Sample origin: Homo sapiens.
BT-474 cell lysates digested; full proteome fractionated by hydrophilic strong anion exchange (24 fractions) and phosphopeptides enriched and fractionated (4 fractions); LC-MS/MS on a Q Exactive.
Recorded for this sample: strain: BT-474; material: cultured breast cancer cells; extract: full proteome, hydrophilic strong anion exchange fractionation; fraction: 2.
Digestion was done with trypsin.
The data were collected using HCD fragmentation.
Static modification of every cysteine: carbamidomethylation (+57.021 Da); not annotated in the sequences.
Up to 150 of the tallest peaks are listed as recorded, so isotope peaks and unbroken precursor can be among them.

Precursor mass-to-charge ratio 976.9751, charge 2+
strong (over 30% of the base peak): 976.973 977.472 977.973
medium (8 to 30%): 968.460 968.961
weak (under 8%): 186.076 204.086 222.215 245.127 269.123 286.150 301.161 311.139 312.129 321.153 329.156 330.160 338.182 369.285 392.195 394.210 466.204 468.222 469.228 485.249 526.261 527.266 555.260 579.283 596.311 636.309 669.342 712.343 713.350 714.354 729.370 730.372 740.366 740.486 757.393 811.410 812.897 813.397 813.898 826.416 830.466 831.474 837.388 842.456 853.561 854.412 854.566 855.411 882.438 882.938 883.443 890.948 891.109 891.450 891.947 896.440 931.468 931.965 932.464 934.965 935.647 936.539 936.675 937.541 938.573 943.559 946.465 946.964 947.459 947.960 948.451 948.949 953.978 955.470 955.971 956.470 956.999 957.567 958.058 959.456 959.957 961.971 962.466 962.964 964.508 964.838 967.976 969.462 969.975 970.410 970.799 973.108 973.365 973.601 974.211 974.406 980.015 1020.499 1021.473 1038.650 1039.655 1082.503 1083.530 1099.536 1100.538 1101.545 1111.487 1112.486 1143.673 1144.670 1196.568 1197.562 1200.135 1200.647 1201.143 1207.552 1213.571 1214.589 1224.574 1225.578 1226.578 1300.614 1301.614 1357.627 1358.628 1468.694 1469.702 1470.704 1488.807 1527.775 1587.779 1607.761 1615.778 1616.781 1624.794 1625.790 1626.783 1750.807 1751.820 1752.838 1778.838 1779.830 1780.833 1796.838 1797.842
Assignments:
y2 338.18
y3 485.25
y5 729.37
y6 842.46
y8 1099.54
y9 1213.57
y10 1300.61
y11 1357.63
y14 1624.79
y14^2 812.90
y15^2 890.95
b2 329.16
b5 596.31
b7 740.37
b8 854.41
b10 1111.49
b11 1224.57
b13 1468.69
b14 1615.78
b15 1778.84
y2-NH3 321.15
y3-NH3 468.22
y5-NH3 712.34
y8-NH3 1082.50
y9-NH3 1196.57
y14-NH3 1607.76
y15-NH3^2 882.44
b2-NH3 312.13
b4-NH3 466.20
b5-NH3 579.28
b6-NH3 636.31
b8-NH3 837.39
b11-NH3 1207.55
a2 301.16
a8 826.42
p-H2O^2 967.98
p-NH3^2 968.46
p^2 976.97
internal-PF 245.13
internal-FY 311.14
internal-PFF 392.20
internal-PGLGSN 526.26
internal-PFFY 555.26
b2 13C 330.16
y3-NH3 13C 469.23
internal-PGLGSN 13C 527.27
y5-NH3 13C 713.35
y5-NH3 13C2 714.35
y5 13C 730.37
y14^2 13C 813.40
y14^2 13C2 813.90
b8 13C 855.41
y15-NH3^2 13C 882.94
y15-NH3^2 13C2 883.44
y15^2 13C 891.45
y15^2 13C2 891.95
p-NH3^2 13C 968.96
p-NH3^2 13C2 969.46
p^2 13C 977.47
p^2 13C2 977.97
y8 13C 1100.54
y8 13C2 1101.55
b10 13C 1112.49
y9-NH3 13C 1197.56
b11 13C 1225.58
b11 13C2 1226.58
y10 13C 1301.61
y11 13C 1358.63
b13 13C 1469.70
b13 13C2 1470.70
b14 13C 1616.78
y14 13C 1625.79
y14 13C2 1626.78
b15 13C 1779.83
b15 13C2 1780.83
Peptide call: [Carbamyl]-ERPGLGSNPCIPFFYR
Confidence: 99%
Close rivals: none found
Mods: carbamylation on the N-terminus | Chemical formula: C88H129N25O24S | Intensity explained: 92% | Backbone bonds with an ion: 11 of 15 | Taxon: Homo sapiens | Neutral mass: 1951.936 Da | Order taken from the database: P3-L5, P9-C10, P12-F13